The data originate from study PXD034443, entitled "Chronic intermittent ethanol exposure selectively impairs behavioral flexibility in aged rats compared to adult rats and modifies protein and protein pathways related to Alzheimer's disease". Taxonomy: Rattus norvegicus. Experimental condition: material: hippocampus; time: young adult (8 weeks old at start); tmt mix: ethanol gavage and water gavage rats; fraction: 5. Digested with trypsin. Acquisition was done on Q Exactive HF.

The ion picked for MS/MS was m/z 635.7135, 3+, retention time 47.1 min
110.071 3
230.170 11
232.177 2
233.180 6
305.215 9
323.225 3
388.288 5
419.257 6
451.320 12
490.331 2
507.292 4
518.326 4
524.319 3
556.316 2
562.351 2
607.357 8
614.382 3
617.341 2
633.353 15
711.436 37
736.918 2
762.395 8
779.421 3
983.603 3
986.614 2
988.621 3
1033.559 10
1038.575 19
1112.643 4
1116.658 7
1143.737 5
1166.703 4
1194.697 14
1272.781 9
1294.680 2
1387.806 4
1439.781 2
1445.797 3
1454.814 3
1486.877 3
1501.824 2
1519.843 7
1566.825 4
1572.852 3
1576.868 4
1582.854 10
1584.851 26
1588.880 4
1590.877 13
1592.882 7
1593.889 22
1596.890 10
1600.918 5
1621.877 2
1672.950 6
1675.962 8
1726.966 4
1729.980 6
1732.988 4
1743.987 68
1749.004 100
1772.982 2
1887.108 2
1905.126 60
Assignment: [TMTpro]-NVDEK[TMTpro]PYK[TMTpro]
Match confidence: confident, 99%
Modified residues: a TMTpro tag on the N-terminus, a TMTpro tag on K5 and a TMTpro tag on K8 | Formula: C68[13C]21H144N14[15N]6O24 | Calculated mass: 1904.1189 Da | Precursor error: -0.1 ppm | Backbone bonds with an ion: 7 of 7 | Species: Rattus norvegicus | Neutral mass: 1904.119 Da | Order not shown by the fragments: none
Annotation:
110.071 3 ?
230.170 11 ?
232.177 2 ?
233.180 6 ?
305.215 9 cleaved tag
323.225 3 ?
388.288 5 ?
419.257 6 b1
451.320 12 y1
490.331 2 a2
507.292 4 ?
518.326 4 b2
524.319 3 ?
556.316 2 ?
562.351 2 ?
607.357 8 ?
614.382 3 y2
617.341 2 ?
633.353 15 b3
711.436 37 y3
736.918 2 ?
762.395 8 b4
779.421 3 ?
983.603 3 ?
986.614 2 ?
988.621 3 ?
1033.559 10 ?
1038.575 19 ?
1112.643 4 ?
1116.658 7 ?
1143.737 5 y4
1166.703 4 a5
1194.697 14 b5
1272.781 9 y5
1294.680 2 ?
1387.806 4 y6
1439.781 2 ?
1445.797 3 ?
1454.814 3 b7
1486.877 3 y7
1501.824 2 ?
1519.843 7 ?
1566.825 4 ?
1572.852 3 ?
1576.868 4 ?
1582.854 10 ?
1584.851 26 ?
1588.880 4 ?
1590.877 13 ?
1592.882 7 ?
1593.889 22 ?
1596.890 10 ?
1600.918 5 ?
1621.877 2 ?
1672.950 6 ?
1675.962 8 ?
1726.966 4 ?
1729.980 6 ?
1732.988 4 ?
1743.987 68 ?
1749.004 100 ?
1772.982 2 ?
1887.108 2 ?
1905.126 60 parent